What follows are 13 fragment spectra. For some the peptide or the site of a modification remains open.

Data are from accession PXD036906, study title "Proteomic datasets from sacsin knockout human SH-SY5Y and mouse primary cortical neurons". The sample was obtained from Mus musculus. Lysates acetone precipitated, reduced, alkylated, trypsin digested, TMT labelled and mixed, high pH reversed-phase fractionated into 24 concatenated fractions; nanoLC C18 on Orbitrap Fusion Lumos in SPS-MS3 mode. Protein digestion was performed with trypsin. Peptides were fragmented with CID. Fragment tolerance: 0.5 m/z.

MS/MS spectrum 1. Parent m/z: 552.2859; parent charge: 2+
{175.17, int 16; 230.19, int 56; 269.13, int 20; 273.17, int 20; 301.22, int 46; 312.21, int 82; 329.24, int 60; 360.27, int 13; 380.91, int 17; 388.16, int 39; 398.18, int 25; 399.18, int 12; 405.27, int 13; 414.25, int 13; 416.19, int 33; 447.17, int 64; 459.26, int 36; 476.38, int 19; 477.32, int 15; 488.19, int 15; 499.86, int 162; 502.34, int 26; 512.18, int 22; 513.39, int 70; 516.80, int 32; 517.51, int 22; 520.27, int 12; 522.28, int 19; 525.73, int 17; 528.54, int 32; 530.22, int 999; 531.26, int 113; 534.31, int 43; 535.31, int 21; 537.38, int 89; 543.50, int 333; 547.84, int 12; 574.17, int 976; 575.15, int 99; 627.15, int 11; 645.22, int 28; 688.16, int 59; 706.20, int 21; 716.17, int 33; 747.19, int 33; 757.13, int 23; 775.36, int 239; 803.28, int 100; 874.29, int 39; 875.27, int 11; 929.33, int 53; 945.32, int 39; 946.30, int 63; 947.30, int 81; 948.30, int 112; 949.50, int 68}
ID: [TMT6plex]-ASADNSPGR
Chance of being right: 99%
Also possible: none found
Intensity explained: 71% | Protein: Rho GTPase-activating protein 39 (Arhgap39, P59281)
Peak assignments:
301.22 b1
312.21 y3-NH3
329.24 y3
388.16 b2
398.18 y4-H2O
416.19 y4
459.26 b3
512.18 y5-H2O
530.22 y5
531.26 y5 M+1
543.50 p-H2O(2+)
574.17 b4
575.15 b4 M+1
645.22 y6
688.16 b5
716.17 y7
775.36 b6
803.28 y8
929.33 b8

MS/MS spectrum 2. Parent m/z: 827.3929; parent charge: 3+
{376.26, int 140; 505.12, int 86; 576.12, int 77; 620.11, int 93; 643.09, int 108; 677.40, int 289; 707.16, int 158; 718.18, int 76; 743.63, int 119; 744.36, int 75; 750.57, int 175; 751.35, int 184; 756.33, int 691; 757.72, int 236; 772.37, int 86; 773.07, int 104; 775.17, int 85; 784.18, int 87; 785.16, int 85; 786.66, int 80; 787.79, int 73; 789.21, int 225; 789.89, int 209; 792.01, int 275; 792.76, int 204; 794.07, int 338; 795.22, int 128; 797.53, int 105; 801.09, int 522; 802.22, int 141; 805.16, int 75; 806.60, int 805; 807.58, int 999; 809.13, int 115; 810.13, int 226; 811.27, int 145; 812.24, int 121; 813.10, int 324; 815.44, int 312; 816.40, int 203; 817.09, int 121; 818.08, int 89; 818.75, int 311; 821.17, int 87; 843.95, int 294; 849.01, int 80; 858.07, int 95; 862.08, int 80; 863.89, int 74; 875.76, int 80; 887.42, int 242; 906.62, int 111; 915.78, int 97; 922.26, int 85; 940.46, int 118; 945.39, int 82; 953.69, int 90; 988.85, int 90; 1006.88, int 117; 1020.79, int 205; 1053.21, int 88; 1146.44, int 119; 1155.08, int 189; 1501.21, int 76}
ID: [TMT6plex]-AQFPSDEEYGFWSSDEK[TMT6plex]
Chance of being right: 90%
Also possible: none found
Intensity explained: 17% | Protein: Importin-13 (Ipo13, Q8K0C1)
Peak assignments:
376.26 y1
505.12 y2
576.12 b3
620.11 y3
677.40 b10(2+)
707.16 y4
794.07 y5
795.22 y5 M+1
843.95 b12(2+)
887.42 b13(2+)
988.85 b15(2+)
1053.21 b16(2+)

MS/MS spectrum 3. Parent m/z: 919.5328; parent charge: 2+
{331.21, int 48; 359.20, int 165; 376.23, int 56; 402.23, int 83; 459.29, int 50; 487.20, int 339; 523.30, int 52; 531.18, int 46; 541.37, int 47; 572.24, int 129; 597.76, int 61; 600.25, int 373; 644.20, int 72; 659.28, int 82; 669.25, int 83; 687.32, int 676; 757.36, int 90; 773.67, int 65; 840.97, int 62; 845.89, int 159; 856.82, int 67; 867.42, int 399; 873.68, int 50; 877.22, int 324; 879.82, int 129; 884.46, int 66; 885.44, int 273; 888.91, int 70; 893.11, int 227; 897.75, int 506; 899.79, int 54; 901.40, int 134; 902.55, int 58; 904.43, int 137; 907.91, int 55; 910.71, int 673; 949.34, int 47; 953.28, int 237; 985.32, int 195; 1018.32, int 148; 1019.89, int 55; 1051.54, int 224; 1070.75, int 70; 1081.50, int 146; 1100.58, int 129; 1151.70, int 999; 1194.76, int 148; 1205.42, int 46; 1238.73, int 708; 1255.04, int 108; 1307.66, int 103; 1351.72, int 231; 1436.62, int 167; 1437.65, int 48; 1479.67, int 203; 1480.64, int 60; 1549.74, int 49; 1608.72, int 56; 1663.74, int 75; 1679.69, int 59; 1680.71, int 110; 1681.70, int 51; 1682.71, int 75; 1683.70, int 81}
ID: [TMT6plex]-EQLSPTPVLLEINR
Chance of being right: 99%
Also possible: none found
Intensity explained: 62%
Peak assignments:
331.21 a1
359.20 b1
402.23 y3
459.29 a2
487.20 b2
531.18 y4
572.24 a3
600.25 b3
644.20 y5
659.28 a4
669.25 b4-H2O
687.32 b4
757.36 y6
867.42 b6-H2O
885.44 b6
910.71 p-H2O(2+)
1081.50 b8
1151.70 y10
1194.76 b9
1238.73 y11
1307.66 b10
1351.72 y12
1436.62 b11
1437.65 b11 M+1
1479.67 y13
1480.64 y13 M+1
1549.74 b12
1663.74 b13

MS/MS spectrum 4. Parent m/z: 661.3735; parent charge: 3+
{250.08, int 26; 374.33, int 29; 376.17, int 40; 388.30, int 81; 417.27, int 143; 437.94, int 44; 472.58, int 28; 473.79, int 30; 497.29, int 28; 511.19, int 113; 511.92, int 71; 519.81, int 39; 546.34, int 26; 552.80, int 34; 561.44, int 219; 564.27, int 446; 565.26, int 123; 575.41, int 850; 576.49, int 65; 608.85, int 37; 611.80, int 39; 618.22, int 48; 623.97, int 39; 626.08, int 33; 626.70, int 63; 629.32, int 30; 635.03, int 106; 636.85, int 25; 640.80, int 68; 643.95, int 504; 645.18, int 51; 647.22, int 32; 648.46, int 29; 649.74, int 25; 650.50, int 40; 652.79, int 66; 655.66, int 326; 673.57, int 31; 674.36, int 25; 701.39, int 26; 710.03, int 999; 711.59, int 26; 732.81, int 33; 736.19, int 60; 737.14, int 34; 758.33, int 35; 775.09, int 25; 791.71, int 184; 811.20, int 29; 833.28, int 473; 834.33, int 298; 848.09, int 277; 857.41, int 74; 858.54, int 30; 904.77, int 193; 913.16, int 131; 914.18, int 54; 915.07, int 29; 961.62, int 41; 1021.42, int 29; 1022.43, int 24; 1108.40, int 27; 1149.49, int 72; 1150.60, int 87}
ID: [TMT6plex]-LRFEVFQPGDYIIR
Chance of being right: 99%
Also possible: none found
Intensity explained: 68%
Peak assignments:
388.30 b4(2+)
417.27 y7(2+)
511.19 b6(2+)
564.27 y4
565.26 y4 M+1
575.41 b7(2+)
618.22 a3
623.97 b8(2+)
629.32 b3-NH3
655.66 p-H2O(3+)
710.03 b10(2+)
736.19 y6
737.14 y6 M+1
758.33 b4-NH3
791.71 b11(2+)
833.28 y7
834.33 y7 M+1
848.09 b12(2+)
857.41 b5-NH3
858.54 b5-NH3 M+1
904.77 b13(2+)
1021.42 b6
1108.40 y9
1149.49 b7

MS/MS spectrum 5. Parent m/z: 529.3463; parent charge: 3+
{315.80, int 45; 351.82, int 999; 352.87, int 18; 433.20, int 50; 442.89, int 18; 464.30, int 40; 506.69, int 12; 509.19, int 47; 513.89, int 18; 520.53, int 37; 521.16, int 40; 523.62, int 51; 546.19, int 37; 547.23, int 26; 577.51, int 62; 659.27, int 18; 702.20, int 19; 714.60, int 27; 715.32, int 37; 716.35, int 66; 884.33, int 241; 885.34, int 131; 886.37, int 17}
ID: [TMT6plex]-K[TMT6plex]DPQLLGK[TMT6plex]
Chance of being right: 98%
Also possible: none found
Intensity explained: 79% | Protein: G protein-regulated inducer of neurite outgrowth 1 (Gprin1, Q3UNH4)
Peak assignments:
351.82 b2(2+)
433.20 y2
464.30 b4(2+)
520.53 b5(2+)
546.19 y3
577.51 b6(2+)
659.27 y4
884.33 y6
885.34 y6 M+1

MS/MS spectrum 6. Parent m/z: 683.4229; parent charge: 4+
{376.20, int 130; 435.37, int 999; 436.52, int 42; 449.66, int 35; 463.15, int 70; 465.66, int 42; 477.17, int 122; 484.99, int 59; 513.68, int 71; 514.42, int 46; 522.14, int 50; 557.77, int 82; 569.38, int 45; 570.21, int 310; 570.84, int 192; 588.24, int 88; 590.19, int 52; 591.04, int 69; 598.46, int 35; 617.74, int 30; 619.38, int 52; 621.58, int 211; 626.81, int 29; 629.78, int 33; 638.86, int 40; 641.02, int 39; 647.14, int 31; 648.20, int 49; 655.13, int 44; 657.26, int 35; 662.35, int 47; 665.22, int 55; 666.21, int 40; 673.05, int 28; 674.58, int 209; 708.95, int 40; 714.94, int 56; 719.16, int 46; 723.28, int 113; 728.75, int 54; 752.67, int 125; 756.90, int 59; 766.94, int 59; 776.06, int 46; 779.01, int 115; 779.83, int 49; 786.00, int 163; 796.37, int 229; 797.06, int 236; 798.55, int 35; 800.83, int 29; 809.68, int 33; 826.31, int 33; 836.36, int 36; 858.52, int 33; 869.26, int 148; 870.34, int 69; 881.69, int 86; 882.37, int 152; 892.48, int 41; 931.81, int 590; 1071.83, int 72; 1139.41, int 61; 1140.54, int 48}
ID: [TMT6plex]-LQWQLQIPGGTVVLVPPVLSK[TMT6plex]
Chance of being right: 90%
Also possible: none found
Intensity explained: 44% | Protein: Immunoglobulin superfamily containing leucine-rich repeat protein 2 (Islr2, Q5RKR3)
Peak assignments:
376.20 y1
435.37 y6(2+)
463.15 y2
570.21 b7(2+)
796.37 y14(2+)
869.26 y6
870.34 y6 M+1
882.37 b14(2+)
931.81 b15(2+)
1139.41 b7
1140.54 b7 M+1

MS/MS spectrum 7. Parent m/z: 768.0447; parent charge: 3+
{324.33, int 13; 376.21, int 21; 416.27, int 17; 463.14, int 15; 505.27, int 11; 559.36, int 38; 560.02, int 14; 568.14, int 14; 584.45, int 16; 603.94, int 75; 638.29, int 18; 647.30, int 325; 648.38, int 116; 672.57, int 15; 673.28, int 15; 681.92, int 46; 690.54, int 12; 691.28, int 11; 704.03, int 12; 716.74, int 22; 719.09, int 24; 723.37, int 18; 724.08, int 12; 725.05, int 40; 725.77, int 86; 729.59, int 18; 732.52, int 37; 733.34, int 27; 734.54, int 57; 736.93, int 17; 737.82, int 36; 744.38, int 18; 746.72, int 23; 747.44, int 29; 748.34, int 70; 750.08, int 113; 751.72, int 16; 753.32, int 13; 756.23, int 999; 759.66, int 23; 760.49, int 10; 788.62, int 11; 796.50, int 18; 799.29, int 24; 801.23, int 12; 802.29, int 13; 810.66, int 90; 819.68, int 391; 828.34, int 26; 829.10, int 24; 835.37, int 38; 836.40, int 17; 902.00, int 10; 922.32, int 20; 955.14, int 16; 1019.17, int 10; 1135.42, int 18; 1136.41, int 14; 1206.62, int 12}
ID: [TMT6plex]-DAPTS[Phospho]PASVASSSSTPSSK[TMT6plex]
Chance of being right: 45%
Also possible: [TMT6plex]-DAPTSPAS[Phospho]VASSSSTPSSK[TMT6plex] - 35%; [TMT6plex]-DAPT[Phospho]SPASVASSSSTPSSK[TMT6plex] - 5%
Localization is not certain.
Protein: Transducin-like enhancer protein 3 (Tle3, Q08122)
Peak assignments (first sequence):
376.21 y1
559.36 b9-H2O(2+)
603.94 b10(2+)
647.30 y4
648.38 y4 M+1
681.92 b12-H2O(2+)
725.77 b13-H2O(2+) or b13-NH3(2+)
734.54 b13(2+)
748.34 y5
819.68 b15-H2O(2+)
835.37 y6
836.40 y6 M+1

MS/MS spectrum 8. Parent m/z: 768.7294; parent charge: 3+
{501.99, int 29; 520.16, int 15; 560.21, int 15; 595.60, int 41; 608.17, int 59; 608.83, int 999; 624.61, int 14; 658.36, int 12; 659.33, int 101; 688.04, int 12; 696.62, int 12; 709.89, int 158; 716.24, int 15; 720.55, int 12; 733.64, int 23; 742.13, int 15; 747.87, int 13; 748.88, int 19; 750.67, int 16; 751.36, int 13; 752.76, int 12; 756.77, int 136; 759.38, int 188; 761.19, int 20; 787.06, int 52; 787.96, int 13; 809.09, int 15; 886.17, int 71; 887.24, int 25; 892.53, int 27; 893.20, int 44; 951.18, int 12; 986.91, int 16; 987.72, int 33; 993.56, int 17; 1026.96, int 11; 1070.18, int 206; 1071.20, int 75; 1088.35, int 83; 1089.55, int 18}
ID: [Acetyl]-SSDTSPAVVTTPPPPSMPHK[TMT6plex]
Chance of being right: 90%
Also possible: none found
Intensity explained: 67% | Protein: Gamma-adducin (Add3, Q9QYB5)
Peak assignments:
501.99 b5-H2O
595.60 y15(3+)
608.83 y9(2+)
659.33 y10(2+)
709.89 y11(2+)
759.38 y12(2+)
787.06 b8
787.96 b8 M+1
886.17 b9
893.20 y15(2+)
1088.35 b11
1089.55 b11 M+1

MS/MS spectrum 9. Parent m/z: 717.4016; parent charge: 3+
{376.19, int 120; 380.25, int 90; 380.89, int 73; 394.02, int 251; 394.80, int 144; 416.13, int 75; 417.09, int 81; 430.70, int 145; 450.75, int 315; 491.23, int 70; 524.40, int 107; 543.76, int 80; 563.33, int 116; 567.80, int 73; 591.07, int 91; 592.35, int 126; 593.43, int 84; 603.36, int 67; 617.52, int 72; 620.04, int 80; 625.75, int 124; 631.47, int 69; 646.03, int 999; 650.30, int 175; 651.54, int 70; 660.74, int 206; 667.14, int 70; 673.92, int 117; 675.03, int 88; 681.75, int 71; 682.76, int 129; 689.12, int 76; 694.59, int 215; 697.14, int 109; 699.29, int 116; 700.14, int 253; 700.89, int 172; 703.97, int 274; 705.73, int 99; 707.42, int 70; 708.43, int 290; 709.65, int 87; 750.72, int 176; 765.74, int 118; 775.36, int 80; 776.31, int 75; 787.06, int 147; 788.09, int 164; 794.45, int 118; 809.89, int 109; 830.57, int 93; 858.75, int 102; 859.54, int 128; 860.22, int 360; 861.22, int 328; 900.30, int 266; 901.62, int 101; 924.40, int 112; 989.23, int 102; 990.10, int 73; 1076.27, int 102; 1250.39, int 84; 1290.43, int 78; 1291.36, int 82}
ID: [TMT6plex]-ITM[Oxidation]PVIFNEPLSFLQR
Chance of being right: 99%
Also possible: none found
Intensity explained: 42% | Protein: Oxysterol-binding protein-related protein 1 (Osbpl1a, Q91XL9)
Peak assignments:
430.70 y7(2+)
450.75 b6(2+)
563.33 y4 or a3
591.07 b3
625.75 y10(2+)
646.03 b9(2+)
650.30 y5
694.59 b10(2+)
750.72 b11(2+)
787.06 b5
794.45 b12(2+)
858.75 b13-H2O(2+)
860.22 y7
900.30 b6
924.40 b14(2+)
989.23 y8
990.10 y8 M+1
1250.39 y10
1290.43 b9

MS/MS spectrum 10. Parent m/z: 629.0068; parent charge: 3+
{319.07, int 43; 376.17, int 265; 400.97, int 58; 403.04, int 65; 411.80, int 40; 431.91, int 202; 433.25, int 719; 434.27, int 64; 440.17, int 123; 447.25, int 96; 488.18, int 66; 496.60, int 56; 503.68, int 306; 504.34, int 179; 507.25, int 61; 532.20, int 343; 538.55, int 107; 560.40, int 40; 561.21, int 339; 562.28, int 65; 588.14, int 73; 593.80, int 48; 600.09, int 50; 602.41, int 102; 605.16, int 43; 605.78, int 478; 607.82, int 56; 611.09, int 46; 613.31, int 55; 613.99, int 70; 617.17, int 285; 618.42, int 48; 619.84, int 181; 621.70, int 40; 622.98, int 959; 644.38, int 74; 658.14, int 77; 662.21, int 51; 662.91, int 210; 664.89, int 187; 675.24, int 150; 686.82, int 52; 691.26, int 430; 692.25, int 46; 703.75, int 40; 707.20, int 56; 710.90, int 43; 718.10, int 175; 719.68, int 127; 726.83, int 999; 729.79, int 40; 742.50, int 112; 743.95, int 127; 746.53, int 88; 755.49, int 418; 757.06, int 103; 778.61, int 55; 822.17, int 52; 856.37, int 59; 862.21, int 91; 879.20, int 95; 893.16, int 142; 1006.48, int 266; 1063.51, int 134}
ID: [TMT6plex]-GEC[Carbamidomethyl]FGLLGFNGAGK[TMT6plex]
Chance of being right: 99%
Also possible: none found
Intensity explained: 66% | Protein: Phospholipid-transporting ATPase ABCA3 (Abca3, Q8R420)
Peak assignments:
376.17 y1
411.80 y6(2+)
433.25 y2
434.27 y2 M+1
440.17 y7(2+)
447.25 b6(2+)
503.68 b7(2+)
504.34 y3
532.20 b8(2+)
561.21 y4
562.28 y4 M+1
605.78 b9(2+)
622.98 p-H2O(3+)
662.91 b10(2+)
675.24 y5
691.26 b11(2+)
726.83 b12(2+)
746.53 b13-H2O(2+)
755.49 b13(2+)
879.20 y7
1006.48 b7
1063.51 b8

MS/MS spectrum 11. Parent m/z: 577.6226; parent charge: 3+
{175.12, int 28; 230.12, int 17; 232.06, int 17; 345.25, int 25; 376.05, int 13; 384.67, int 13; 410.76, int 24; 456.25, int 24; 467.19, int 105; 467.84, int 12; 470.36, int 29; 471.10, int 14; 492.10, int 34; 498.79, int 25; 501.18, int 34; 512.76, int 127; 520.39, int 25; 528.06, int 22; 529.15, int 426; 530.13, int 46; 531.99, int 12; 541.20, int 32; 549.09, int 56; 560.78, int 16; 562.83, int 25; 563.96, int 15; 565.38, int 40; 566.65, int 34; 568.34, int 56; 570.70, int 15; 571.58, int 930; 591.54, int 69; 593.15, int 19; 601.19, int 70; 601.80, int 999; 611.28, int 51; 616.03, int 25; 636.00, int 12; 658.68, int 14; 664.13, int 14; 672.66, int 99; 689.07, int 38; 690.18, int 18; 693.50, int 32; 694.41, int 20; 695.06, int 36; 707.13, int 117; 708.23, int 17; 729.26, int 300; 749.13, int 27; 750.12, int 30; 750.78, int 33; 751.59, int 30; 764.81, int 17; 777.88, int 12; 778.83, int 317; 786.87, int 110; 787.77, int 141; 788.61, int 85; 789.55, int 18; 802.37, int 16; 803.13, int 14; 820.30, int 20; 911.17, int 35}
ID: [TMT6plex]-FVC[Carbamidomethyl]DC[Carbamidomethyl]IGTGFLGR
Chance of being right: 99%
Also possible: none found
Intensity explained: 34%
Peak assignments:
175.12 y1
410.76 y8(2+)
492.10 y4
512.76 b6(2+)
541.20 b7(2+)
549.09 y5
571.58 p-H2O(3+)
707.13 y7
708.23 y7 M+1
778.83 b12(2+)
820.30 y8
911.17 b5

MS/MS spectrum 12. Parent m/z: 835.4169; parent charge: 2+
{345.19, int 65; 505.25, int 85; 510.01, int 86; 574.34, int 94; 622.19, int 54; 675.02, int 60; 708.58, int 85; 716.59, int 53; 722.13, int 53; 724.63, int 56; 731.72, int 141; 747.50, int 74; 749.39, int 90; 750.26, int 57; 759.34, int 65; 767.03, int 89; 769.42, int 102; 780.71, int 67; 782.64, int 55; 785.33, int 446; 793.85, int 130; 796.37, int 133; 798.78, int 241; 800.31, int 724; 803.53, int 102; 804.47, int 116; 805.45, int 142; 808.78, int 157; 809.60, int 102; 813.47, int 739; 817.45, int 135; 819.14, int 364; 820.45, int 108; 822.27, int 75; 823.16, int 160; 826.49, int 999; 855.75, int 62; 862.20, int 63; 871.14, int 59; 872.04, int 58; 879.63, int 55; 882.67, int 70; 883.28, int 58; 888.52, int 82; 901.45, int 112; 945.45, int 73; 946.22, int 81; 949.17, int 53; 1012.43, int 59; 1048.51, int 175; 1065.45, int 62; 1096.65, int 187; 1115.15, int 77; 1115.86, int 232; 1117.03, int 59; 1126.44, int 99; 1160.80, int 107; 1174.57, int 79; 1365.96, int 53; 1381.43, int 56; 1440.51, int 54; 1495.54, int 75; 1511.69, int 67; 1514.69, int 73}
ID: [TMT6plex]-GQENTAAFWFNR
Chance of being right: 99%
Also possible: none found
Intensity explained: 29%
Peak assignments:
622.19 y4
759.34 b5
769.42 y5
813.47 b6-NH3
826.49 p-H2O(2+)
901.45 b7
1012.43 y8
1048.51 b8
1126.44 y9
1495.54 b11

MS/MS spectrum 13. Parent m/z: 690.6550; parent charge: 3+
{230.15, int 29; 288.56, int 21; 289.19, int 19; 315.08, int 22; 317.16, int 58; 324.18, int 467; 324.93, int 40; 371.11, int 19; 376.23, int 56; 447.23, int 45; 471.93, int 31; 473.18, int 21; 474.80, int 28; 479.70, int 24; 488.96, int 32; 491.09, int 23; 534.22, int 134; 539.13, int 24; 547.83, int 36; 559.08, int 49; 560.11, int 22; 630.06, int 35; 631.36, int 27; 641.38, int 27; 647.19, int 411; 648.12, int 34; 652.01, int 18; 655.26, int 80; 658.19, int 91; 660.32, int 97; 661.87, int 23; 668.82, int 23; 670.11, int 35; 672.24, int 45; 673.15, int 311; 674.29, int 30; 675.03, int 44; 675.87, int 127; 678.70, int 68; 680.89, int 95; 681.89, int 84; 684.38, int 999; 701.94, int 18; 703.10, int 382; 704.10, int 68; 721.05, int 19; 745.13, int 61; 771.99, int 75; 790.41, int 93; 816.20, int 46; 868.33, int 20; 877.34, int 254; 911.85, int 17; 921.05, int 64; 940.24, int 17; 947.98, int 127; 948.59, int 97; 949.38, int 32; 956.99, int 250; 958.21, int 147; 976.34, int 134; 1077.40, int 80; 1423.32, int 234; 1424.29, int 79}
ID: [TMT6plex]-SPSSDSWTC[Carbamidomethyl]ADASTGRR
Chance of being right: 99%
Also possible: none found
Intensity explained: 57% | Protein: ADP-ribosylation factor GTPase-activating protein 1 (Arfgap1, Q9EPJ9)
Peak assignments:
288.56 y5(2+)
317.16 b1
324.18 y6(2+)
473.18 a3
547.83 y10(2+)
559.08 y5-NH3
560.11 y5-NH3 M+1
647.19 y6
648.12 y6 M+1
684.38 y12(2+)
703.10 b5
704.10 b5 M+1
790.41 b6
868.33 y16-H2O(2+)
877.34 y16(2+)
948.59 b16(2+)
976.34 b7
1077.40 b8
1423.32 b11
1424.29 b11 M+1